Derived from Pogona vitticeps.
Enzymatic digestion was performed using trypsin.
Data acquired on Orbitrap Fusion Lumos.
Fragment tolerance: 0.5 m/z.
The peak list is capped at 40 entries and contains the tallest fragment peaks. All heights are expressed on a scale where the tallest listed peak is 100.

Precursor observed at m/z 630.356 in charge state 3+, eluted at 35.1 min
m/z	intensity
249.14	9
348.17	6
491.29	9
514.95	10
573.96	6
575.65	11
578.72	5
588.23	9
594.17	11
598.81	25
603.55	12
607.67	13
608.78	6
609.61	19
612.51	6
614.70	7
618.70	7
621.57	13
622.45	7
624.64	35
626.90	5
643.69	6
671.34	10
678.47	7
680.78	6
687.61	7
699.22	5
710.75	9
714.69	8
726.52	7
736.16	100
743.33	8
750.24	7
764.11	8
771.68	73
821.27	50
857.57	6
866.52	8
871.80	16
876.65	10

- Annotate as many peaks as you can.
  249.14,b2
348.17,b3
491.29,y13+++
514.95,y14+++
575.65,y10++
624.64,precursor-H2O+++
678.47,y12-H2O++
687.61,y12++
736.16,y13++
771.68,y14++
821.27,y15++
871.80,y16++

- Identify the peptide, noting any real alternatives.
  M[Oxidation]TVAPSHVVRKNPPLAR (99%)

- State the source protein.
  Microtubule-associated protein RP/EB family member 3 isoform X1 (MAPRE3, A0ABM5F8L7), residues 175 to 191.

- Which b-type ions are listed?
  b2 and b3.

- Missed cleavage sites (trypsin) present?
  Yes, 2: after R10 and K11.